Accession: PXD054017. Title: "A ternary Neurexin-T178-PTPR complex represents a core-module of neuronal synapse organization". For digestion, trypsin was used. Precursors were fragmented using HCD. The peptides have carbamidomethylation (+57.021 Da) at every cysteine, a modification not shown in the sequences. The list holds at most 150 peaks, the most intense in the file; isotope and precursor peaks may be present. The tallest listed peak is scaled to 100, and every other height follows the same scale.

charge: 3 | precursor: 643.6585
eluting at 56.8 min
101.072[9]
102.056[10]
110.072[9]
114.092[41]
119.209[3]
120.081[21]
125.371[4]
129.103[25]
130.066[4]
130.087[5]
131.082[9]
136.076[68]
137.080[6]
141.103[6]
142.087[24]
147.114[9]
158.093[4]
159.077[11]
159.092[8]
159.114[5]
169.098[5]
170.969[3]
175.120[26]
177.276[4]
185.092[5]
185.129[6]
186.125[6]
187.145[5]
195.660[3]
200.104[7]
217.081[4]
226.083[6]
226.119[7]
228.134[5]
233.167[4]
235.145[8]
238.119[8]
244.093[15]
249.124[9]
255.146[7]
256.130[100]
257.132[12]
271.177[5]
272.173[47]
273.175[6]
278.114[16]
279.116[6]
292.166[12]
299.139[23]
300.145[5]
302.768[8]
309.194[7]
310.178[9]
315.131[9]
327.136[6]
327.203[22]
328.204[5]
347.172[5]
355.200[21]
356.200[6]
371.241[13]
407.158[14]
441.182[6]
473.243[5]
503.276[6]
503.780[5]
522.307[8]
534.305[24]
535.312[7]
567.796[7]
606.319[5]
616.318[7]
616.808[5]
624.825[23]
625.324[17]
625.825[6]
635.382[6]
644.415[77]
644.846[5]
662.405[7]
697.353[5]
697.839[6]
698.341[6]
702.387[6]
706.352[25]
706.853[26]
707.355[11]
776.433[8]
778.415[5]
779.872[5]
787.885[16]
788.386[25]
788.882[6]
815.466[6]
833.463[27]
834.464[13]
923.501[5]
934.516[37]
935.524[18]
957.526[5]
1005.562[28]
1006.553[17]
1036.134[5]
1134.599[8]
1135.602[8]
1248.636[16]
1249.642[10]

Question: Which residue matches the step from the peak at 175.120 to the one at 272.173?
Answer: Gap of 97.053 observed, consistent with residue mass 97.053 for proline (P).

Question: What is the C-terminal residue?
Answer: Arginine, R.

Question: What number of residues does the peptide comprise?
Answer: It has 16 residues.

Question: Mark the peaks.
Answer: y1 175.120, y2 272.173, y3 371.241, y3++ 186.125, y4 534.305, y5 662.405, y6 776.433, y7 833.463, y8 934.516, y9 1005.562, y9++ 503.276, y10 1134.599, y10++ 567.796, y11 1248.636, y11++ 624.825, y12++ 706.352, y13++ 787.885, b1 142.087, b2 256.130, b3 355.200, b13++ 779.872, y1-NH3 158.093, y2-NH3 255.146, y11-NH3++ 616.318, y12-H2O++ 697.353, y12-NH3++ 697.839, b2-H2O 238.119, a1 114.092, a2 228.134, a3 327.203, TG-CO internal 131.082, TG internal 159.077, NE-H2O internal 226.083, NE internal 244.093, YN internal 278.114, KY internal 292.166, YY-CO internal 299.139, NEA internal 315.131, YY internal 327.136, YNE internal 407.158, YYN internal 441.182, imm E 102.056, imm Y 136.076, imm Y isotope 137.080, b2 isotope 257.132, y2 isotope 273.175, YN internal isotope 279.116, YY-CO internal isotope 300.145, a3 isotope 328.204, b3 isotope 356.200, y9++ isotope 503.780, y4 isotope 535.312, y11++ isotope 625.324, y11++ 2nd isotope 625.825, y12-NH3++ isotope 698.341, y12++ isotope 706.853, y12++ 2nd isotope 707.355, y13++ isotope 788.386, y13++ 2nd isotope 788.882, y7 isotope 834.464, y8 isotope 935.524, y10 isotope 1135.602, y11 isotope 1249.642

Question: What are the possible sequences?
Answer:
1) [Formyl]-INVYYNEATGNKYVPR (prob. 85%)

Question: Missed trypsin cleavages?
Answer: After K12; 1 in total.